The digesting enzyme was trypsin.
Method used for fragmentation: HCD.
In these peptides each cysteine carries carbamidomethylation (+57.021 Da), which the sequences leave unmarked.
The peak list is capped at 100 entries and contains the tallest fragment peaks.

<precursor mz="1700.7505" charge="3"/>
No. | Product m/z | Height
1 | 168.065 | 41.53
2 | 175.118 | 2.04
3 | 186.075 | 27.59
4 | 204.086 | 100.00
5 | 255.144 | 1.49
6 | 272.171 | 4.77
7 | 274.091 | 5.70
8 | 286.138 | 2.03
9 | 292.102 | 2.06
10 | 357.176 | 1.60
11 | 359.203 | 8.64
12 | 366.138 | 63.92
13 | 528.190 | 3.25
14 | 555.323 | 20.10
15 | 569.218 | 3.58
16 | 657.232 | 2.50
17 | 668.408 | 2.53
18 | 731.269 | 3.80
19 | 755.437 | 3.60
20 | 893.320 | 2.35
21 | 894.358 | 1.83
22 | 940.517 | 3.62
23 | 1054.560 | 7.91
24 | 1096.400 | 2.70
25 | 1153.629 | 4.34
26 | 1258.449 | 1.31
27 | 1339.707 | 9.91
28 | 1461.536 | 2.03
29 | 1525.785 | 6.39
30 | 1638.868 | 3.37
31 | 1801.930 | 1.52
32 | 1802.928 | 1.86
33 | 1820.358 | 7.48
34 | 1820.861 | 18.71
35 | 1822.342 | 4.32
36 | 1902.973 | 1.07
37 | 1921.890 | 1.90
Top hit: DAVAFTCEPEAQNTTYLWWVNGQSLPVSPR with an N-glycan of about 1664 Da, composition not settled, probability 90%
Precursor neutral mass: 5099.230 Da
Assigned peaks:
m/z 175.118: y1
m/z 272.171: y2
m/z 359.203: y3
m/z 555.323: y5
m/z 668.408: y6
m/z 755.437: y7
m/z 940.517: y9
m/z 1054.560: y10
m/z 1153.629: y11
m/z 1339.707: y12
m/z 1525.785: y13
m/z 1638.868: y14
m/z 1801.930: y15
m/z 1902.973: y16
m/z 286.138: b3
m/z 357.176: b4
m/z 894.358: b8
m/z 255.144: y2-NH3
m/z 168.065: ox HexNAc-2H2O
m/z 186.075: ox HexNAc-H2O
m/z 204.086: ox HexNAc
m/z 366.138: ox HexHexNAc
m/z 528.190: ox Hex2HexNAc
m/z 1820.358: Y1 2+
m/z 1921.890: Y2 2+
m/z 1802.928: y15 13C
m/z 1820.861: Y1 2+ 13C